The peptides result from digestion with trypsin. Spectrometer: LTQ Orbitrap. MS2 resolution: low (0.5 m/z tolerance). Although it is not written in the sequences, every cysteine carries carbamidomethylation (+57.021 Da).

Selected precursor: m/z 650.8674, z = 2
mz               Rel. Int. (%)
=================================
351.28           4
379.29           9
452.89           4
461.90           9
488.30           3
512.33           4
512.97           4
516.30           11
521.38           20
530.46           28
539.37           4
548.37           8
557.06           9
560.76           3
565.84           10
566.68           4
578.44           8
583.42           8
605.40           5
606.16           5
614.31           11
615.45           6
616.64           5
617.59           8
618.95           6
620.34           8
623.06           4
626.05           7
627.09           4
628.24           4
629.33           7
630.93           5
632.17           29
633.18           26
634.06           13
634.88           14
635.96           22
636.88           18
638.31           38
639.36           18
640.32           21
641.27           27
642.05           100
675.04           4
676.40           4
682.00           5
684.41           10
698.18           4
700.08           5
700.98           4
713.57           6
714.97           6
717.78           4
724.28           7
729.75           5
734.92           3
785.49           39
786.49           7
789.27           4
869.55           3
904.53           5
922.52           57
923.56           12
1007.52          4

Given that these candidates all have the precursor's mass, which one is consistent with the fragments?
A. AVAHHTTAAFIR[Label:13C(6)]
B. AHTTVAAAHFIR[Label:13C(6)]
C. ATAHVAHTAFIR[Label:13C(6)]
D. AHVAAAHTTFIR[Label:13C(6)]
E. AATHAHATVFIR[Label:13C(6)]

Final answer: A, AVAHHTTAAFIR[Label:13C(6)].

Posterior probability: 99%
What each peak is:
* 512.33 = y4
* 583.42 = y5
* 684.41 = y6
* 785.49 = y7
* 922.52 = y8
* 461.90 = y8^2+
* 530.46 = y9^2+
* 565.84 = y10^2+
* 379.29 = b4
* 516.30 = b5
* 1007.52 = b10
* 904.53 = y8-H2O
* 521.38 = y9-H2O^2+
* 351.28 = a4
* 488.30 = a5
* 642.05 = parent-H2O^2+
* 786.49 = y7 M+1
* 923.56 = y8 M+1